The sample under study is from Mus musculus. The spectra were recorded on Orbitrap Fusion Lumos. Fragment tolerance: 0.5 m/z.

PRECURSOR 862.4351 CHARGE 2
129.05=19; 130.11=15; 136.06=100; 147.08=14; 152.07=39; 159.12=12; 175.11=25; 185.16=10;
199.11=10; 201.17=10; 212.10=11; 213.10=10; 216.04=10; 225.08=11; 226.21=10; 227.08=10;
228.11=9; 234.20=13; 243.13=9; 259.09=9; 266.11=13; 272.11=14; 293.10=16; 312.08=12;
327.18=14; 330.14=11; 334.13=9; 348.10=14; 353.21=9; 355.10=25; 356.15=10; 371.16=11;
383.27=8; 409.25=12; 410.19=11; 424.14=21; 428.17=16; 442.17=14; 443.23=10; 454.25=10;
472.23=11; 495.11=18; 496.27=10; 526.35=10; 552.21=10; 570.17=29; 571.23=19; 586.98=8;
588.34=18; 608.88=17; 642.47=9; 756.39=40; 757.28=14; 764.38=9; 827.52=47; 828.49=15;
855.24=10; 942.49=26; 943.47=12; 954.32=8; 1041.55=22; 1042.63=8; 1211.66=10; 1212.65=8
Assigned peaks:
y(1)	175.11
y(6)	588.34
y(8)	756.39
y(9)	827.52
y(10)	942.49
y(11)	1041.55
y(13)	1211.66
b(2)	213.10
b(4)	355.10
b(5)	442.17
b(7)	570.17
b(3)-H2O	266.11
b(5)-H2O	424.14
b(7)-H2O	552.21
b(9)-H2O	764.38
a(2)	185.16
a(4)	327.18
y(8) iso1	757.28
y(9) iso1	828.49
y(10) iso1	943.47
y(11) iso1	1042.63
y(13) iso1	1212.65
First choice: (-17.03)-QTAASAGLVDAPAPSAASR [99%]
Modified residues: ammonia loss on the N-terminus
Chemical formula: C72H118N22O27
Theoretical neutral mass: 1722.8537 Da
Bonds covered: 11 of 18
From protein: Synapsin-2 (Syn2, Q64332)
Residues: 94-112
Species: Mus musculus